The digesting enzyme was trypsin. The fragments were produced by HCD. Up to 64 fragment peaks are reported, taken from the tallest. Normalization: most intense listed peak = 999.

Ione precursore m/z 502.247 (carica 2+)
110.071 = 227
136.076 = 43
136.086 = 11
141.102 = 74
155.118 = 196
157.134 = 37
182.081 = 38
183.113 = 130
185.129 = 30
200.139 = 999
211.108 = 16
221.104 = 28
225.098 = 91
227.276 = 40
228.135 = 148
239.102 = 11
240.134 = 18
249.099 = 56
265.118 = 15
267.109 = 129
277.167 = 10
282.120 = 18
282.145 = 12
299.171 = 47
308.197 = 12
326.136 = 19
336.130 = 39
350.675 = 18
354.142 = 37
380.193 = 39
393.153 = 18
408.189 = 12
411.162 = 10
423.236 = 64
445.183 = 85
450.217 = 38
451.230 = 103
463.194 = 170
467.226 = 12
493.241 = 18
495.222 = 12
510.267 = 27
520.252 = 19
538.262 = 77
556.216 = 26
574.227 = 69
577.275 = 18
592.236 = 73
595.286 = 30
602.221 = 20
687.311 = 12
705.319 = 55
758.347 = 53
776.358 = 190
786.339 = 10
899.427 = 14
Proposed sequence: NIAIEHSGY (firm)
Monoisotopic mass: 1002.4771 Da; Share of listed intensity explained: 75%
Annotation: 182.081 y1 | 239.102 y2 | 326.136 y3 | 463.194 y4 | 592.236 y5 | 705.319 y6 | 776.358 y7 | 228.135 b2 | 299.171 b3 | 445.183 y4-H2O | 574.227 y5-H2O | 687.311 y6-H2O | 758.347 y7-H2O | 211.108 b2-NH3 | 282.145 b3-NH3 | 200.139 a2 | 493.241 parent-H2O^2 | 157.134 int(IA-CO) | 185.129 int(IA) | 225.098 int(HS) | 249.099 int(EH-H2O) | 267.109 int(EH) | 282.120 int(HSG) | 336.130 int(EHS-H2O) | 354.142 int(EHS) | 380.193 int(IEH) | 411.162 int(EHSG) | 451.230 int(AIEH) | 467.226 int(IEHS) | 110.071 H immonium | 136.076 Y immonium